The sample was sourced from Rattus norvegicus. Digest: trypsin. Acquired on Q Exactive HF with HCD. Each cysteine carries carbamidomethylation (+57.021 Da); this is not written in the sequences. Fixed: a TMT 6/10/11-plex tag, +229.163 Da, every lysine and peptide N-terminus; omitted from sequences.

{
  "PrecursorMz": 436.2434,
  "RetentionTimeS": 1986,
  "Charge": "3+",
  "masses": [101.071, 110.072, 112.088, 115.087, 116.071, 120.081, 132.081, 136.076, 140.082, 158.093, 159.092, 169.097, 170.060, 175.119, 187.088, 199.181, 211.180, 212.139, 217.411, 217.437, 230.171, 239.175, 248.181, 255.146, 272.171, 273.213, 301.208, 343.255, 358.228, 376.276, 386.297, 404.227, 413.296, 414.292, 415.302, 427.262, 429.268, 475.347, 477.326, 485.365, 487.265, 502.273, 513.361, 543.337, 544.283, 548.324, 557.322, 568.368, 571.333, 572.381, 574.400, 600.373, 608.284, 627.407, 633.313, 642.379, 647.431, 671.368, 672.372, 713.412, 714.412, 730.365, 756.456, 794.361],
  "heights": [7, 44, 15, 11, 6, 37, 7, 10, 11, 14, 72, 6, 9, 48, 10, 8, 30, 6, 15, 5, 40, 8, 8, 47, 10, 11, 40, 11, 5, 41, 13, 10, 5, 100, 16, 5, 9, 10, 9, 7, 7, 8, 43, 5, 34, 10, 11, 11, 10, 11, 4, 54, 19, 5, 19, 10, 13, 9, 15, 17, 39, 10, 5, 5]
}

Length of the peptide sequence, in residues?
It has 9 residues.

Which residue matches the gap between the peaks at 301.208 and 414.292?
The residue matching the gap of 113.084 is leucine or isoleucine (L/I), residue mass 113.084.

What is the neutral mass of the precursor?
1305.708 Da, found by subtracting 1.00728 from the m/z and multiplying the difference by 3.

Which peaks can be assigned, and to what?
- 175.12: y1 +R
- 404.23: y3 +QT
- 608.28: y5 +GM[Oxidation]
- 794.36: y6 +W
- 301.21: b1 +A
- 414.29: b2 +I
- 513.36: b3 +V
- 756.46: b5 +WG
- 158.09: y1-NH3
- 487.27: y4-CH4SO
- 544.28: y5-CH4SO
- 730.37: y6-CH4SO
- 273.21: a1
- 386.30: a2
- 485.37: a3
- 101.07: immonium Q
- 112.09: immonium R-NH3
- 159.09: immonium W
- 230.17: tag ion

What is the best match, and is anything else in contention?
AIVWGM[Oxidation]QTR
ID confidence: 99%
Could also be: none in contention

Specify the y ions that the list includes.
y1, y3, y5 and y6.

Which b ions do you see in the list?
b1, b2, b3 and b5.